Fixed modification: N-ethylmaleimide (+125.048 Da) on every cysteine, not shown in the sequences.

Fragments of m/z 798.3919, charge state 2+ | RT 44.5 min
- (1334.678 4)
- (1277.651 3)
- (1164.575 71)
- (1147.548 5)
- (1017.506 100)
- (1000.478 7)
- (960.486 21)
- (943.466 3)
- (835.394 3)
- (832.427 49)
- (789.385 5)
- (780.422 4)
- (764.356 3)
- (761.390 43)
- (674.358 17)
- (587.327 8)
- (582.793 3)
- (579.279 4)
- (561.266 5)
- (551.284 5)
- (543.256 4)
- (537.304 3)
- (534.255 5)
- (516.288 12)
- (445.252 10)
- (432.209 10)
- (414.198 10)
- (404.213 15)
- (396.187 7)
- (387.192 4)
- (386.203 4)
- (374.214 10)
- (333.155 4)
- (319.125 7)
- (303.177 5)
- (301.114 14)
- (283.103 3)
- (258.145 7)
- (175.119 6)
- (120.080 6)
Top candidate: SSSGLFGQASSAAAAQR (confident, 99%)
Modifications: none; Matched intensity: 94%; Bonds covered: 14 of 16; Neutral mass: 1594.769 Da
Identified fragments: 120.08 is F immonium, 175.12 is y(1), 258.15 is int(SGL), 301.11 is b(4)-18, 303.18 is y(2), 319.13 is b(4), 333.16 is int(FGQ), 374.21 is y(3), 404.21 is a(5), 414.20 is b(5)-18, 432.21 is b(5), 445.25 is y(4), 516.29 is y(5), 551.28 is a(6), 561.27 is b(6)-18, 579.28 is b(6), 582.79 is y(12)^2, 587.33 is y(6), 674.36 is y(7), 761.39 is y(8), 764.36 is b(8), 789.39 is precursor-18^2, 832.43 is y(9), 835.39 is b(9), 943.47 is y(10)-17, 960.49 is y(10), 1000.48 is y(11)-17, 1017.51 is y(11), 1147.55 is y(12)-17, 1164.58 is y(12), 1277.65 is y(13), 1334.68 is y(14)

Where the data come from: Species listed for the study: Yarrowia lipolytica and Rhodotorula toruloides. Experimental condition: strain: IFO0880; material: cells; method: label-free data-dependent acquisition, Orbitrap Fusion Lumos. Proteolysis was carried out with trypsin. Method used for fragmentation: HCD.